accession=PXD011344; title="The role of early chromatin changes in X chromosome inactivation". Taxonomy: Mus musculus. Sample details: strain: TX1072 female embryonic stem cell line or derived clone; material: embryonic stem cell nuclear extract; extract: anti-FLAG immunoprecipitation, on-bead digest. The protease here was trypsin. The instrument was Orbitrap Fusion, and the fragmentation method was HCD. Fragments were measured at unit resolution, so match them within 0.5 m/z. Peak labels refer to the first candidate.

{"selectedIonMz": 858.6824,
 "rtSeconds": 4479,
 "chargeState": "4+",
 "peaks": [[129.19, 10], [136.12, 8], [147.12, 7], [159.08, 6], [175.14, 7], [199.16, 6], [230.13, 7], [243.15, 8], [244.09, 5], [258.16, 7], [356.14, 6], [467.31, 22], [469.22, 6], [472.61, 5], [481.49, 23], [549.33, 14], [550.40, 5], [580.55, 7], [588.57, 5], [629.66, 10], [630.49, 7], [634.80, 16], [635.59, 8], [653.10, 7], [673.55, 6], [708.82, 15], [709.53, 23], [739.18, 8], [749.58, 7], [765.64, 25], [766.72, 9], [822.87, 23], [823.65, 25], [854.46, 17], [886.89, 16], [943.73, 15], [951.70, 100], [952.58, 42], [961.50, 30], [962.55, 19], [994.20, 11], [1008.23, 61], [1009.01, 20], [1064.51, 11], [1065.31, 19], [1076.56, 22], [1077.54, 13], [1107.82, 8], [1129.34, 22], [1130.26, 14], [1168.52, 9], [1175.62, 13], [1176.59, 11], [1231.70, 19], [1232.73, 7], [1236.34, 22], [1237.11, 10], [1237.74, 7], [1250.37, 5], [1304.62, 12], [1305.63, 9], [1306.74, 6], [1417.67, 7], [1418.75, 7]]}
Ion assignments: 129.19: y1-H2O | 136.12: immonium Y | 147.12: y1 | 243.15: y2-NH3 | 258.16: a2 | 467.31: b7++ | 481.49: y8++ | 549.33: b14+++ | 580.55: b9++ | 588.57: y10++ | 634.80: b16+++ | 673.55: b11++ | 708.82: b12++ | 749.58: y6 | 765.64: b13++ | 822.87: b14++ | 854.46: precursor-H2O++++ | 886.89: b15++ | 951.70: b16++ | 961.50: y8 | 962.55: y8 isotope | 1008.23: b17++ | 1064.51: b18++ | 1076.56: y9 | 1077.54: y9 isotope | 1129.34: b19++ | 1175.62: y10 | 1176.59: y10 isotope | 1236.34: b21++ | 1250.37: y22++ | 1304.62: y11 | 1305.63: y11 isotope | 1417.67: y12 | 1418.75: y12 isotope
Proposed peptide: ERRDNYVPEVSALDQEIIEVDPDTKEMLK
Match probability: 99%
Alternatives: nothing close
Modifications: none
Chemical formula: C147H239N39O53S
Calculated monoisotopic mass: 3430.6926 Da
Mass error: +2.3 ppm
Share of listed intensity explained: 64%
Bond coverage: 15 of 28
Protein match: Small ribosomal subunit protein eS17 (Rps17, P63276)
Protein positions: 79-107
Taxon: Mus musculus
Stretches of unproven order: E1-V7, P8-E9, V10-S11, P22-D23, T24-L28